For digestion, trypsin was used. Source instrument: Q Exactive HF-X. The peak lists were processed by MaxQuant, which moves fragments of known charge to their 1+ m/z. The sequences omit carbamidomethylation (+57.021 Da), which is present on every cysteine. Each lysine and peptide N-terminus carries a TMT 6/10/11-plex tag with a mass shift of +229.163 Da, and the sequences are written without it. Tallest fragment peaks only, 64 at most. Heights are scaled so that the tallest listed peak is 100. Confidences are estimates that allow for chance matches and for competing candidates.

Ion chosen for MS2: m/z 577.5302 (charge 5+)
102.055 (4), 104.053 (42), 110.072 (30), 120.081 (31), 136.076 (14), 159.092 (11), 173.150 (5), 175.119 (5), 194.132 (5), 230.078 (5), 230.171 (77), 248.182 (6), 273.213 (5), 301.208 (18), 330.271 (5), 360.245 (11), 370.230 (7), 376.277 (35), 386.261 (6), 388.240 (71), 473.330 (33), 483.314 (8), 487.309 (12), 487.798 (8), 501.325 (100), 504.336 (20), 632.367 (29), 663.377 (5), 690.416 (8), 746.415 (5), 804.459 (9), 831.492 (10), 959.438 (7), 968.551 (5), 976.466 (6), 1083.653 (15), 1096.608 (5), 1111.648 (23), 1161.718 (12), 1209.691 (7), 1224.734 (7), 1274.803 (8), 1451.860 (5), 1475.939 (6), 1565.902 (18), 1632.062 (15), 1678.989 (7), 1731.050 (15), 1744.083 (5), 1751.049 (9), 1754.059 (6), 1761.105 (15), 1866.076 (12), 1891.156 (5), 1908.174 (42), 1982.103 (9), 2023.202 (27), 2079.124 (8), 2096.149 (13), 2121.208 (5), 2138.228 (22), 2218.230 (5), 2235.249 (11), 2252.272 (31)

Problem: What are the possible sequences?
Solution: ASLMNDDFEKIKNWQK, probability 99%

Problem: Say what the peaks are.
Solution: 102.055 (immonium E); 104.053 (immonium M); 120.081 (immonium F); 159.092 (immonium W); 230.078 (int. ND); 230.171 (cleaved tag); 273.213 (a1); 301.208 (b1); 360.245 (a2); 370.230 (b2-H2O); 376.277 (y1); 388.240 (b2); 473.330 (a3); 483.314 (b3-H2O); 487.309 (y2-NH3); 501.325 (b3); 504.336 (y2); 632.367 (b4); 690.416 (y3); 746.415 (b5); 804.459 (y4); 959.438 (b7-NH3); 976.466 (b7); 1161.718 (y5); 1274.803 (y6); 1632.062 (y7); 1744.083 (y8-NH3); 1761.105 (y8); 1891.156 (y9-NH3); 1908.174 (y9); 2023.202 (y10); 2121.208 (y11-NH3); 2138.228 (y11); 2235.249 (y12-NH3); 2252.272 (y12)